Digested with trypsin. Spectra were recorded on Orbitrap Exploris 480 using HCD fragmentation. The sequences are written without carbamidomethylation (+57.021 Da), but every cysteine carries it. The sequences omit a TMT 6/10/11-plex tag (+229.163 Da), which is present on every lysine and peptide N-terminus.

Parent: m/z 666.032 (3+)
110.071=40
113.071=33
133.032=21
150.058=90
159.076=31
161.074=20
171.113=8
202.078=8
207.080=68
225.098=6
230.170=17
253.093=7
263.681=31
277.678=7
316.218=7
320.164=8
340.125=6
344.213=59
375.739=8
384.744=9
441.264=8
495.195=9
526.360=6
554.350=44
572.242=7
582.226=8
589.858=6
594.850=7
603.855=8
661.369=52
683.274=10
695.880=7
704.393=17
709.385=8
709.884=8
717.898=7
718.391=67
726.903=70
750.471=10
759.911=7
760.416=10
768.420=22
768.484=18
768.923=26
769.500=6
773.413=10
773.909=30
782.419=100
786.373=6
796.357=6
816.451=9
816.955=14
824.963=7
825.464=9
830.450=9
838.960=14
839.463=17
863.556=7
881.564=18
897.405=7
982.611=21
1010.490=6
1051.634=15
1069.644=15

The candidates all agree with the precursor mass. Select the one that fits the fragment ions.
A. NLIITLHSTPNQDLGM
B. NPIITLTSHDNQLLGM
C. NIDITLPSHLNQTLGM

The answer is NPIITLTSHDNQLLGM, option B. Matched b and y ion counts: 5 for A, 15 for B and 5 for C.

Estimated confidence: firm
Fragment matches: [(782.419, "b12++"), (150.058, "y1"), (207.080, "y2"), (718.391, "b11++"), (344.213, "b1"), (661.369, "b10++"), (554.350, "b3"), (110.071, "imm H"), (773.909, "b12-NH3++"), (982.611, "b7"), (768.484, "b5"), (881.564, "b6"), (839.463, "b13++ isotope"), (230.170, "tag ion"), (1051.634, "b8-H2O"), (1069.644, "b8"), (838.960, "b13++"), (773.413, "b12-H2O++"), (750.471, "b5-H2O"), (495.195, "internal HDNQ"), (830.450, "b13-NH3++"), (709.884, "b11-NH3++"), (603.855, "b9++"), (441.264, "b2"), (709.385, "b11-H2O++"), (171.113, "internal LG"), (320.164, "y3"), (594.850, "b9-H2O++"), (863.556, "b6-H2O"), (253.093, "internal HD"), (316.218, "a1"), (526.360, "a3"), (340.125, "internal SHD"), (225.098, "internal SH")]